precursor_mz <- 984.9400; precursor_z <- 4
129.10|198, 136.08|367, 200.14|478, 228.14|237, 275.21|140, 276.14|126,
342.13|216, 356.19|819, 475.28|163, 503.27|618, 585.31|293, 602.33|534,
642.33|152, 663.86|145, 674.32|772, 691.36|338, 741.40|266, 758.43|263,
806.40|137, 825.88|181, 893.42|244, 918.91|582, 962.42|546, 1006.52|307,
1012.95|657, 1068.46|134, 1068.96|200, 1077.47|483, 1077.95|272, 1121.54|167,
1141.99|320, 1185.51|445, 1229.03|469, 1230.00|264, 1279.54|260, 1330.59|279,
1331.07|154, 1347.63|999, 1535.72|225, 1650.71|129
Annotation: [(129.10, "y1-H2O"), (136.08, "immonium Y"), (200.14, "a2"), (228.14, "b2"), (275.21, "y2"), (276.14, "int(QF)"), (342.13, "int(PED)"), (356.19, "b3"), (503.27, "b4"), (585.31, "b5-NH3"), (602.33, "b5"), (642.33, "b6-NH3"), (674.32, "y12(2+)"), (691.36, "y6"), (741.40, "b7-NH3"), (758.43, "b7"), (806.40, "y7"), (825.88, "y15(2+)"), (893.42, "y8"), (918.91, "y17(2+)"), (962.42, "y18(2+)"), (1006.52, "y9"), (1012.95, "y19(2+)"), (1068.46, "y20-H2O(2+)"), (1068.96, "y20-NH3(2+)"), (1077.47, "y20(2+)"), (1121.54, "y10"), (1141.99, "y21(2+)"), (1185.51, "y22(2+)"), (1229.03, "y23(2+)"), (1279.54, "y24(2+)"), (1347.63, "y12"), (1535.72, "y14")]
First choice: NLQFVGVNGGYETTSSEETSGEDSTPEDLSDSEAEKK (prob. 0.99)
Error: +3.0 ppm | Source protein: KN motif and ankyrin repeat domain-containing protein 4 (KANK4, Q5T7N3) | Protein positions: 662-698 | Taxon: Homo sapiens | Residues whose order the peaks leave open: N1-L2, G6-V7, N8-T13, G21-E22, S24-T25, P26-E27, S32-E35

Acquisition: The sample was obtained from Homo sapiens. Digest: trypsin. Acquired with HCD fragmentation.